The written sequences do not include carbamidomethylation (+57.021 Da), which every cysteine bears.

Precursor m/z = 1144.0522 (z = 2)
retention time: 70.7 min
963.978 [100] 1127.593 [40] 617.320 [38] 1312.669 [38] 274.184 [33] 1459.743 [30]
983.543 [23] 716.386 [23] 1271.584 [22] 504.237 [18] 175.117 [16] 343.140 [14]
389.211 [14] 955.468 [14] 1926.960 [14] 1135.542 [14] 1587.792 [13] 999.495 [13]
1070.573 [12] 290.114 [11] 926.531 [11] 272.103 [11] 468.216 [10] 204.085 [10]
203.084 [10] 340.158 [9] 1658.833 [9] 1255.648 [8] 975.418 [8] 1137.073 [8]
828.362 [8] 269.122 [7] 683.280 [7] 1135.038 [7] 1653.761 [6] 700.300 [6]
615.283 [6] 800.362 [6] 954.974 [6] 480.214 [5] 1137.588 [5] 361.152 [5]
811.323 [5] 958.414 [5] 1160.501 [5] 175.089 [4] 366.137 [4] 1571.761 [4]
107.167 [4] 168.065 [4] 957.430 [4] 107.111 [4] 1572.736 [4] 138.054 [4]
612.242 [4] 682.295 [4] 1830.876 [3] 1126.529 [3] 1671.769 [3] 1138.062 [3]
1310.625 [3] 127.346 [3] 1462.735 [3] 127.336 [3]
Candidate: AMSAPGNAQFGQGSGPIVLDDVR [very high, 99%]
Modifications: none
Chemical formula: C97H155N29O33S
Share of listed intensity explained: 84%
Bonds covered: 18 of 22
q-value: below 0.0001
Cleavage: one end was not made by the enzyme
Order taken from the database: A1-M2, P5-N7, P16-I17
Peak annotations: 175.117 -> y1 +R, 274.184 -> y2 +V, 389.211 -> y3 +D, 504.237 -> y4 +D, 617.320 -> y5 +L, 716.386 -> y6 +V, 926.531 -> y8 +PI, 983.543 -> y9 +G, 1070.573 -> y10 +S, 1127.593 -> y11 +G, 1255.648 -> y12 +Q, 1312.669 -> y13 +G, 1459.743 -> y14 +F, 1587.792 -> y15 +Q, 1658.833 -> y16 +A, 1926.960 -> y19 +PGN, 963.978 -> y19^2, 999.495 -> y20^2 +A, 203.084 -> b2 +AM, 290.114 -> b3 +S, 361.152 -> b4 +A, 700.300 -> b8, 828.362 -> b9 +Q, 975.418 -> b10 +F, 1160.501 -> b12 +GQ, 954.974 -> y19-18^2, 955.468 -> y19-17^2, 272.103 -> b3-18, 343.140 -> b4-18, 612.242 -> b7-17, 682.295 -> b8-18, 683.280 -> b8-17, 1653.761 -> b18-17, 175.089 -> a2, 800.362 -> a9, 1135.038 -> p-18^2, 1135.542 -> p-17^2, 269.122 -> PGN internal, 340.158 -> APGN internal, 468.216 -> PGNAQ internal, 615.283 -> PGNAQF internal

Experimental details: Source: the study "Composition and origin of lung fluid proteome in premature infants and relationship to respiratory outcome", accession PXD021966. Derived from Homo sapiens. Global proteomics of tracheal aspirate and plasma from intubated extremely premature infants with lung injury, to find the composition and origin of lung fluid proteins and candidate biomarkers of later respiratory outcome. This deposit contains tracheal aspirate and plasma runs from different infants. Enzyme used for proteolysis: trypsin. Precursors were fragmented using HCD; instrument: Q Exactive.